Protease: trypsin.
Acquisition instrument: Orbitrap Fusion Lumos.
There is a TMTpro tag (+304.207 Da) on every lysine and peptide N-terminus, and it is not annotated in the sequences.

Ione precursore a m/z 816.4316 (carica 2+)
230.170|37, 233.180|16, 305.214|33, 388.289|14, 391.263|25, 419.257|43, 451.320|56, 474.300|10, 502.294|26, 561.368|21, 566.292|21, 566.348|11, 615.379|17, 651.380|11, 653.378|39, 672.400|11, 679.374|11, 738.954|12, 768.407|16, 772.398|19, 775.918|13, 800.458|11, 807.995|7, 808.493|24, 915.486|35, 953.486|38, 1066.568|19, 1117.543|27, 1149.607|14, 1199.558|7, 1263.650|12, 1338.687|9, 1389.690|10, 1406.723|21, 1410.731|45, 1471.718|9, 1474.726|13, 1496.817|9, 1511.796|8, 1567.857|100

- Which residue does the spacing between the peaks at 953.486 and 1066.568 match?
  The difference is 113.082, which corresponds to leucine or isoleucine (L/I), residue mass 113.084.

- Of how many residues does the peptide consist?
  The peptide is 9 residues long.

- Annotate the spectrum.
  tag ion (305.21), a1 (391.26), b1 (419.26), y1 (451.32), b2-CH4SO (502.29), b2 (566.29), y2 (566.35), b3-CH4SO (615.38), a3 (651.38), y3 (653.38), b4-CH4SO (672.40), b3 (679.37), y4 (768.41), b5-CH4SO (800.46), b6-CH4SO (915.49), y6 (953.49), y7 (1066.57), b8-CH4SO (1117.54), y8-CH4SO (1149.61)

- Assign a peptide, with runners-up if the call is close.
  NM[Oxidation]IGQDSDK (99%)

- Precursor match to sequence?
  Since the calculated m/z is 816.4314, the error works out to +0.3 ppm.

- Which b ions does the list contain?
  b1, b2 and b3.

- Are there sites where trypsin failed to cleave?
  The peptide contains none.

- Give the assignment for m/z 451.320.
  The peak at m/z 451.320 is assigned to y1, which represents the last residue (K), charge 1+.